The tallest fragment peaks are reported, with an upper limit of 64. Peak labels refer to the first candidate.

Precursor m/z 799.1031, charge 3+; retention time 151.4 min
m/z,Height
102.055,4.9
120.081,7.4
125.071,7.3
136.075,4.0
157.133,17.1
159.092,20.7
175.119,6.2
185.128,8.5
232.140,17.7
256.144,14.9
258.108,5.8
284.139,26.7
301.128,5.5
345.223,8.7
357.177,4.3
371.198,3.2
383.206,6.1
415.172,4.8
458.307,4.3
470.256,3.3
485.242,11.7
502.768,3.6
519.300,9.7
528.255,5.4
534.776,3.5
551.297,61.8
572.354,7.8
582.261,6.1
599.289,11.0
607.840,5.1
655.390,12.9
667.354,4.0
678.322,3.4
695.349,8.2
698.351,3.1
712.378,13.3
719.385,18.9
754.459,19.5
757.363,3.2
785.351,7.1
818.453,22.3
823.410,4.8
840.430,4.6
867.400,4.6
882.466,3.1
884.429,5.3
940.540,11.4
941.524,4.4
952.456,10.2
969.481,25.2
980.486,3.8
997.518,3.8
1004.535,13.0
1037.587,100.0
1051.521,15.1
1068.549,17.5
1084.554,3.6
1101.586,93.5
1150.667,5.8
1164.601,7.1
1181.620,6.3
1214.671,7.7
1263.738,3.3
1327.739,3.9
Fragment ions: y1 +R (175.12) | y2 +G (232.14) | y3 +I (345.22) | y4 +L (458.31) | y5 +N (572.35) | y6 +M[+15.9949] (719.39) | y7 +V (818.45) | y8 +W (1004.54) | y8++ (502.77) | y9 +P (1101.59) | y9++ (551.30) | y10 +L (1214.67) | y10++ (607.84) | y11 +L (1327.74) | b2 +AI (185.13) | b5 +WNN (599.29) | b6 +I (712.38) | b7 +Q (840.43) | b8 +E (969.48) | b9 +V (1068.55) | b10 +L (1181.62) | y6-CH4SO (655.39) | y7-CH4SO (754.46) | y8-CH4SO (940.54) | y9-CH4SO (1037.59) | y9-NH3 (1084.55) | y9-CH4SO++ (519.30) | y10-CH4SO (1150.67) | b5-NH3 (582.26) | b6-NH3 (695.35) | b7-NH3 (823.41) | b8-NH3 (952.46) | b9-NH3 (1051.52) | b10-NH3 (1164.60) | a2 (157.13) | int. PW-CO (256.14) | int. QE (258.11) | int. PW (284.14) | int. WN (301.13) | int. QEV (357.18) | int. PWV (383.21) | int. WNN (415.17) | int. IWNN (528.26) | imm(E) (102.06) | imm(W) (159.09)
Possible identities:
1. AIWNNIQEVLLPWVM[+15.9949]NLIGR | 99%
Elemental formula: C111H175N29O28S
Calculated monoisotopic mass: 2394.2882 Da
Error: -0.3 ppm
Explained intensity: 89%
Organism: Mus musculus

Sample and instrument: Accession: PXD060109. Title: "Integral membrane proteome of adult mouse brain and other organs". Source organism: Mus musculus. Sample details: genotype: wild type; material: intestine; extract: integral membrane fraction (carbonate-extracted); time: adult. The digest was prepared with trypsin.